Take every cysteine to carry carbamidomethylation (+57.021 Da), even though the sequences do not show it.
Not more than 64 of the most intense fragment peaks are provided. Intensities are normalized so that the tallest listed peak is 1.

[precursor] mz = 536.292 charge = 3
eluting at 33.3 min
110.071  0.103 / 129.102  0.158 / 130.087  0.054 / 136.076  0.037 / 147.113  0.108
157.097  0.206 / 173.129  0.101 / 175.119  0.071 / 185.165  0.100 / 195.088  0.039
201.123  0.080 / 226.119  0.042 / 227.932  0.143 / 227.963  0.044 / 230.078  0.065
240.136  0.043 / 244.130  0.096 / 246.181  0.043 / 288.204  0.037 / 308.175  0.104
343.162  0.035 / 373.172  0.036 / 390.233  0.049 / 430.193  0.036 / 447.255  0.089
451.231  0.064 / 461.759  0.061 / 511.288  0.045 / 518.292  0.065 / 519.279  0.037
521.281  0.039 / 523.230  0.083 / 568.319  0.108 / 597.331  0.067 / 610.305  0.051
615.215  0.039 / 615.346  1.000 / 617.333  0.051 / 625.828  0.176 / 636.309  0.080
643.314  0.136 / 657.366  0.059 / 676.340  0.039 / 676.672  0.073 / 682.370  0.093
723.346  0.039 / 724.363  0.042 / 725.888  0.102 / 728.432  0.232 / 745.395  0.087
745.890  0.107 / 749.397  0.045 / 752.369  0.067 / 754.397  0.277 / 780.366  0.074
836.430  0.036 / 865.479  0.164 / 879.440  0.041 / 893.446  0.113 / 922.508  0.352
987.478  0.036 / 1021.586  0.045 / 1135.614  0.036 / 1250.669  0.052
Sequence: VGSLDNVGHLPAGGSVK - almost certain, 99%
Elemental formula: C69H115N21O23
Calculated mass: 1605.8475 Da
Measured neutral mass: 1605.854 Da
Peak identities: y7 615.346, y10 922.508, y16²⁺ 754.397, y8 728.432, b2 157.097, y13²⁺ 625.828, y9 865.479, a2 129.102, y1 147.113, y12²⁺ 568.319, y16-NH3²⁺ 745.890, y7²⁺ 308.175, immonium H 110.071, y15²⁺ 725.888, int(SL-CO) 173.129, b3 244.130, y14²⁺ 682.370, y5 447.255, y16-H2O²⁺ 745.395, int(SL) 201.123, y7-H2O 597.331, int(DN) 230.078, y6 518.292, y10²⁺ 461.759, y1-NH3 130.087, y13 1250.669, y4 390.233, y11 1021.586, y11²⁺ 511.288, y2 246.181, b3-H2O 226.119, b8-H2O 724.363, b9 879.440, int(GH) 195.088, int(SLDN) 430.193, y12 1135.614, int(GSLD) 373.172, int(LDN) 343.162

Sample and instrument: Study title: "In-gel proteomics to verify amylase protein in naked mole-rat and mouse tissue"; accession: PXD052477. Organisms in this study: Mus musculus and Heterocephalus glaber. Conditions of this sample: extract: in-gel tryptic digest. Proteins were subjected to digestion with trypsin. Instrument and fragmentation method: Orbitrap Exploris 480, HCD.